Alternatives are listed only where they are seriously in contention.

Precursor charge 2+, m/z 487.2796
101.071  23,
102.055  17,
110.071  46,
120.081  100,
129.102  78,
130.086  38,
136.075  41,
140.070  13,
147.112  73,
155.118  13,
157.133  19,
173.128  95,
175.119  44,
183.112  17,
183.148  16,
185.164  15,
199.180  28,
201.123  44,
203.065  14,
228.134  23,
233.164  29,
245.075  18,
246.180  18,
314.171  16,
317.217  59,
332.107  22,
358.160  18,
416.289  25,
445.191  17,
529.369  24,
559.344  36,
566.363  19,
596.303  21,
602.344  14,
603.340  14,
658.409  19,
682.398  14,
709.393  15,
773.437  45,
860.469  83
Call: LSDELVGLK 99%
Mods: none
Intensity explained: 55%
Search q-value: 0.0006
From protein: Structural maintenance of chromosomes protein (glu, Q9U6I2)
Taxon: Drosophila melanogaster
Precursor neutral mass: 972.545 Da
Order taken from the database: G7-L8
Marked peaks:
  102.06 Imm-E
  129.10 y(1)-H2O
  130.09 y(1)-NH3
  147.11 y(1)
  173.13 a(2)
  183.11 b(2)-H2O
  201.12 b(2)
  203.07 int SD
  245.08 int DE
  317.22 y(3)
  332.11 int SDE
  358.16 int DEL
  416.29 y(4)
  445.19 b(4)
  529.37 y(5)
  658.41 y(6)
  773.44 y(7)
  860.47 y(8)

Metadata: organism=Drosophila melanogaster. Proteins were digested with trypsin. How were the spectra acquired? On Q Exactive, using HCD.